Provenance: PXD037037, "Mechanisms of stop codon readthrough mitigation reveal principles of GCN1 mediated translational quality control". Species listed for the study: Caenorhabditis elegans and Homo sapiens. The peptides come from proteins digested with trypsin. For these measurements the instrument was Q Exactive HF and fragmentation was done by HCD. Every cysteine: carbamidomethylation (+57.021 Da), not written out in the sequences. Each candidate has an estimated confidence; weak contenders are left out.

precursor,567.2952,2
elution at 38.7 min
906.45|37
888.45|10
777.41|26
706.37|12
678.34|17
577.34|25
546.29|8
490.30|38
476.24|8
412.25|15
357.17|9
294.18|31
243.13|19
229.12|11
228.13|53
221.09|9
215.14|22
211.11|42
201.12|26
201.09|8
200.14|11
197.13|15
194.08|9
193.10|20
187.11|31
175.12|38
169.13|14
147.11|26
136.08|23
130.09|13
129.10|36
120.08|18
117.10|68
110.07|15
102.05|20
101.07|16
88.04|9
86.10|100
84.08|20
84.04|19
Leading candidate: VQEAESPVFK [secure, 99%]
Modified residues: none
Theoretical neutral mass: 1132.5764 Da
Intensity explained: 49%
Bonds covered: 7 of 9
From protein: Sodium-dependent phosphate transporter 2 (SLC20A2, Q08357)
Organism: Homo sapiens
Neutral mass: 1132.576 Da
Stretches of unproven order: V1-Q2, P7-V8
Annotation:
Imm-E-H2O: 84.04
Imm-K-NH3: 84.08
Imm-Q: 101.07
Imm-E: 102.05
Imm-F: 120.08
y1-H2O: 129.10
y1-NH3: 130.09
y1: 147.11
a2: 200.14
b2-NH3: 211.11
b2: 228.13
y2: 294.18
b3: 357.17
y4: 490.30
y5: 577.34
y6: 706.37
y7: 777.41
y8-H2O: 888.45
y8: 906.45